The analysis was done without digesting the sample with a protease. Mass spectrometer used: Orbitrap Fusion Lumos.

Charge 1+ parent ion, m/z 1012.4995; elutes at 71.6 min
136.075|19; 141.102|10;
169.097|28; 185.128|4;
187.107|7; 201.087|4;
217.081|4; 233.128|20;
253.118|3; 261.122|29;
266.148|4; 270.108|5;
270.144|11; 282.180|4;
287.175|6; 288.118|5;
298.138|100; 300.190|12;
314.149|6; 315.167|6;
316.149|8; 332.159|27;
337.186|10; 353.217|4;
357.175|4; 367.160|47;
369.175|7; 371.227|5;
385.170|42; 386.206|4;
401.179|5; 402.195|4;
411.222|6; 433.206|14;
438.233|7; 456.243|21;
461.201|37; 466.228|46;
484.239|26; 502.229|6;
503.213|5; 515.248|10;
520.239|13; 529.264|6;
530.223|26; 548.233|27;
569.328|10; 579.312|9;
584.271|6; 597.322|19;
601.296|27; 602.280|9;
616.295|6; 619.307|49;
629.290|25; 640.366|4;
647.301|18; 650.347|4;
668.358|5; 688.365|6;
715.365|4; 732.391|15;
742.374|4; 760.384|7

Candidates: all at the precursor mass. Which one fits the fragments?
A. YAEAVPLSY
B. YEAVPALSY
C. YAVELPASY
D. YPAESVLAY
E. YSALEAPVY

Answer: D (YPAESVLAY). b and y ions with a match: 0 for A, 0 for B, 0 for C, 7 for D and 0 for E.

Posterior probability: 99%
Ion assignments: 298.138 [int(PAE)]; 619.307 [a6]; 385.170 [int(PAES)]; 461.201 [b4]; 261.122 [b2]; 548.233 [b5]; 332.159 [b3]; 530.223 [b5-H2O]; 484.239 [int(PAESV)]; 629.290 [b6-H2O]; 233.128 [a2]; 597.322 [int(PAESVL)]; 136.075 [Imm-Y]; 647.301 [b6]; 732.391 [a7]; 433.206 [a4]; 520.239 [a5]; 300.190 [int(SVL)]; 316.149 [int(ESV)]; 760.384 [b7]; 270.108 [int(AES-H2O)]; 288.118 [int(AES)]; 371.227 [int(SVLA)]; 742.374 [b7-H2O]; 282.180 [int(SVL-H2O)]; 253.118 [y2]